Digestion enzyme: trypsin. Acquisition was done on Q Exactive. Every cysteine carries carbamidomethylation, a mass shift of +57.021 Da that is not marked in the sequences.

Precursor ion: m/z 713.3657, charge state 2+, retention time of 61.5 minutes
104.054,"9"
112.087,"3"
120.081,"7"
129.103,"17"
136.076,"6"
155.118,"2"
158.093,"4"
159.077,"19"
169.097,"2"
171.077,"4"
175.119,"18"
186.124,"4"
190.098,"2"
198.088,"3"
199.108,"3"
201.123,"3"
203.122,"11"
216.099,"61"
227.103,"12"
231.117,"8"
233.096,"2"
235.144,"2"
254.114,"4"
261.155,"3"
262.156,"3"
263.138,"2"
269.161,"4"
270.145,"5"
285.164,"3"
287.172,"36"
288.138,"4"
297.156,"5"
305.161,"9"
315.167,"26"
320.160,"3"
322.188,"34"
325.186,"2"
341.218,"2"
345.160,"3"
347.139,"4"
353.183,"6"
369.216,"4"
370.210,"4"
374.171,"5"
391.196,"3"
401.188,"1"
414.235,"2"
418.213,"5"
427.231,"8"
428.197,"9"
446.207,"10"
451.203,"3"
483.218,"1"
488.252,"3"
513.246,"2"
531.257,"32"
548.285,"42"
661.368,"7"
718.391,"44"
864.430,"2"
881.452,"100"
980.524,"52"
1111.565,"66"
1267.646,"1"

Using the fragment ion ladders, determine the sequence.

The precursor ion (m/z 713.3657, charge 2+) has a neutral mass of 1424.717 Da.

In the y series, reading runs from the C-terminus and begins at water plus a proton (19.018):
y1 175.119: +156.101 = R
y2 322.188: +147.069 = F
y4 548.285: +226.097 = possibly E + P (order not shown)
y5 661.368: +113.083 = L/I
y6 718.391: +57.023 = G
y7 881.452: +163.061 = Y
y8 980.524: +99.072 = V
y9 1111.565: +131.041 = M
y11 1267.646: +156.081 = possibly G + V (order not shown)
Going from the last y ion to the whole peptide (MH+): 158.08 = possibly A + S, or G + T (order not shown)

b series from the N-terminal end, starting value H+ (1.007):
b2 159.077: +158.070 = possibly A + S, or G + T (order not shown)
b3 216.099: +57.022 = G
b4 315.167: +99.068 = V
b5 446.207: +131.040 = M

The steps fix [158.070]GVMVYGL[226.097]FR, where a mass stands for residues that they leave open. Any L could be I.

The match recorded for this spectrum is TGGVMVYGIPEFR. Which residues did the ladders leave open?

158.070: TG, 158.069 by calculation
226.097: PE, 226.095 by calculation
The peptide's calculated mass is 1424.712 Da.

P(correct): 99%
Annotation: 175.119 (y1) | 322.188 (y2) | 548.285 (y4) | 661.368 (y5) | 718.391 (y6) | 881.452 (y7) | 980.524 (y8) | 1111.565 (y9) | 1267.646 (y11) | 159.077 (b2) | 216.099 (b3) | 315.167 (b4) | 446.207 (b5) | 158.093 (y1-17) | 305.161 (y2-17) | 531.257 (y4-17) | 864.430 (y7-17) | 198.088 (b3-18) | 297.156 (b4-18) | 428.197 (b5-18) | 287.172 (a4) | 418.213 (a5) | 199.108 (int(PE-28)) | 203.122 (int(VM-28)) | 227.103 (int(PE)) | 231.117 (int(VM)) | 235.144 (int(VY-28)) | 263.138 (int(VY)) | 288.138 (int(GVM)) | 320.160 (int(VYG)) | 345.160 (int(GGVM)) | 374.171 (int(PEF)) | 451.203 (int(MVYG)) | 104.054 (imm(M)) | 112.087 (imm(R-17)) | 120.081 (imm(F)) | 136.076 (imm(Y))